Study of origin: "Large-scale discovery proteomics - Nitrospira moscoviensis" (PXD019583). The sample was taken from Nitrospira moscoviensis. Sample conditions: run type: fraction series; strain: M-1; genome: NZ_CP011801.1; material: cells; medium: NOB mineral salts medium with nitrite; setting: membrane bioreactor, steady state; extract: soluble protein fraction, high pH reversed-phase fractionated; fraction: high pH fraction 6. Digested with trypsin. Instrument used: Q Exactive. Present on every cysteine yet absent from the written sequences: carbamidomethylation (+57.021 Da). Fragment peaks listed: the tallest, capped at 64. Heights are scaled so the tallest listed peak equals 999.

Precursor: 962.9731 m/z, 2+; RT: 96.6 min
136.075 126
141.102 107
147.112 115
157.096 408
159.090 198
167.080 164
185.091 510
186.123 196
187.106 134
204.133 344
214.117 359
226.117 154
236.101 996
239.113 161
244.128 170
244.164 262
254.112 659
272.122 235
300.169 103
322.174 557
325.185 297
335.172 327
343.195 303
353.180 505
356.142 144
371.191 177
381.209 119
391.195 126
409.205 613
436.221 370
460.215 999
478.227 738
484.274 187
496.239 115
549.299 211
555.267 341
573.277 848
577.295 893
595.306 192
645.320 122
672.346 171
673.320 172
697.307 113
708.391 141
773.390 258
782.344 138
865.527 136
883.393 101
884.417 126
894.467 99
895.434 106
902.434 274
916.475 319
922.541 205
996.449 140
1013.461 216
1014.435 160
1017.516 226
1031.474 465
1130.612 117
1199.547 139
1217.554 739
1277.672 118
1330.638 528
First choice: [-17.0265]-QLPSSVLWEETVHTMGK
Estimated confidence: almost certain, 99%
Chemical formula: C86H133N21O27S
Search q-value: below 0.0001
Protein match: Malonyl CoA-acyl carrier protein transacylase (fabD, A0A0K2G8B4)
Protein positions: 250-266
Organism: Nitrospira moscoviensis
Measured neutral mass: 1923.932 Da
Order not fixed by the main ion series: Q1-P3
Assigned peaks:
ion	m/z
y1	147.11
int. PS-CO	157.10
Imm-W	159.09
int. PS-H2O	167.08
int. PS	185.09
y2-H2O	186.12
y2-NH3	187.11
y2	204.13
int. HT	239.11
int. PSS-H2O	254.11
int. PSS	272.12
int. LW	300.17
b3	322.17
y3	335.17
int. PSSV	371.19
a4	381.21
b4-H2O	391.20
b4	409.21
y4	436.22
b5-H2O	478.23
int. PSSVL	484.27
b5	496.24
y5-H2O	555.27
y5	573.28
b6-H2O	577.30
b6	595.31
y6	672.35
b7	708.39
y7	773.39
y8-H2O	884.42
b8	894.47
y8	902.43
y9-H2O	1013.46
y9	1031.47
y10-H2O	1199.55
y10	1217.55
y11	1330.64